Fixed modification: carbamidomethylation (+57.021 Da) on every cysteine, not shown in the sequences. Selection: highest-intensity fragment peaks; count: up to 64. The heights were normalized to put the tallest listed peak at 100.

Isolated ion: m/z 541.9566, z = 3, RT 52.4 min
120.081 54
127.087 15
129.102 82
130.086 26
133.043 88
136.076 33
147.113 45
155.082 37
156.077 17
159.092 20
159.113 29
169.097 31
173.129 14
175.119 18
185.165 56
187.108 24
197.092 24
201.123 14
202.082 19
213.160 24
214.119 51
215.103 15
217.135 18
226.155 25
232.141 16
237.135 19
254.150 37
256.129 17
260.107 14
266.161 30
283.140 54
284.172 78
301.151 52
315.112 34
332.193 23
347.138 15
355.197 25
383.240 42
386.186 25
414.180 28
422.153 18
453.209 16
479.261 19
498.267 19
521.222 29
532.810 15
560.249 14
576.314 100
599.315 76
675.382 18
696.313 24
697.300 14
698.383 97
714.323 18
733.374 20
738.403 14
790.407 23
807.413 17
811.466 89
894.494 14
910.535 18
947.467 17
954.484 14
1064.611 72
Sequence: VNSVCPGVIVTDVHK
Confidence in the match: 0.99
Modified residues: only the fixed ones
Monoisotopic mass: 1622.8450 Da
Precursor mass error: +1.8 ppm
Explained intensity: 71%
From protein: Ketoreductase domain-containing protein (zgc:101858, A0A8C4EWN6)
Taxon: Dicentrarchus labrax
Neutral mass: 1622.848 Da
Order not fixed by the main ion series: V1-N2, V4-C5, P6-G7
Annotation:
698.383 → y6
811.466 → y7
133.043 → imm. C(cam)
129.102 → y1-H2O
284.172 → y2
599.315 → y5
1064.611 → y10
185.165 → int VI-CO
283.140 → b3-H2O
301.151 → b3
214.119 → b2
147.113 → y1
383.240 → y3
254.150 → int PGV
155.082 → int PG
315.112 → int CPG
169.097 → int SV-H2O
266.161 → y2-H2O
159.113 → int SV-CO
414.180 → int VCPG
130.086 → y1-NH3
197.092 → b2-NH3
213.160 → int VI
696.313 → b7-H2O
187.108 → int SV
237.135 → int VH
202.082 → int NS
498.267 → y4
714.323 → b7
910.535 → y8
453.209 → int TDVH
347.138 → int SVC
215.103 → int DV
532.810 → y10^2
127.087 → int PG-CO
560.249 → b5
697.300 → b7-NH3
260.107 → int VC
201.123 → int VT
173.129 → int VT-CO

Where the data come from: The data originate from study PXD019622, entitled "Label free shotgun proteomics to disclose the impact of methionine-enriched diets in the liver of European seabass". Sampled organism(s): Dicentrarchus labrax. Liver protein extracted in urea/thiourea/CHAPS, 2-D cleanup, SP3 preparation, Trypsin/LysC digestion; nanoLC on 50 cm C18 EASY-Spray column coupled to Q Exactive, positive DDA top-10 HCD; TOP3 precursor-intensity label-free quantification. Sample conditions: material: liver; time: 85 days of feeding. The protein sample was treated with trypsin for digestion. Acquisition was done on Q Exactive.